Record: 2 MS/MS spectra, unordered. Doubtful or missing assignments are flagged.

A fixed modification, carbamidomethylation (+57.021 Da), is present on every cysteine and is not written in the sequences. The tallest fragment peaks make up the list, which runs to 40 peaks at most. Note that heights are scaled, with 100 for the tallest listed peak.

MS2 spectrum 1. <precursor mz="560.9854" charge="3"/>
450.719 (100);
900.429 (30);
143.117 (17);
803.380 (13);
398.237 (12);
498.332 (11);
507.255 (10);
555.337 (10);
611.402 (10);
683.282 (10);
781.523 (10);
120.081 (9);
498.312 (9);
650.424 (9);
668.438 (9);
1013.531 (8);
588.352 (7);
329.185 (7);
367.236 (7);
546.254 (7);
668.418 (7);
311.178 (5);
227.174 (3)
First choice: GIISALLLPPETEEAK, probability 60%
Peak annotations:
y7: 803.380
y8: 900.429
y8++: 450.719
y9: 1013.531
y9++: 507.255
b7: 668.438
b8: 781.523
y3-H2O: 329.185
b7-H2O: 650.424
a2: 143.117
internal-II: 227.174

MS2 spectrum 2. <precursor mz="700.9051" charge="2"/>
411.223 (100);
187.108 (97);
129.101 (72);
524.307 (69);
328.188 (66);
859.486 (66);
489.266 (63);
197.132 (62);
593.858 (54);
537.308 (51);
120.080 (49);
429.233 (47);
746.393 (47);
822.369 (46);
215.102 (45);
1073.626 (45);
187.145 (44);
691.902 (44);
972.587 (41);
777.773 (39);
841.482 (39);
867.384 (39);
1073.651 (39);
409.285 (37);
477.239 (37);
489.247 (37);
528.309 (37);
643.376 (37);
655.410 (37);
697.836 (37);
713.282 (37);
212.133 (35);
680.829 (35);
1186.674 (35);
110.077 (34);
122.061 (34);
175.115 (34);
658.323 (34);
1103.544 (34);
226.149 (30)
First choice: DVLTIIEKPTGSK, probability 99%
Modifications: none; Formula: C62H109N15O21; Monoisotopic mass: 1399.7922 Da
Peak annotations:
y5: 489.266
y7: 746.393
y8: 859.486
y9: 972.587
y10: 1073.626
y10++: 537.308
y11++: 593.858
b2: 215.102
b3: 328.188
b4: 429.233
b6: 655.410
y1-H2O: 129.101
y8-H2O: 841.482
y10-H2O++: 528.309
b4-H2O: 411.223
b5-H2O: 524.307
a2: 187.108
p-H2O++: 691.902

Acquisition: enzyme=trypsin.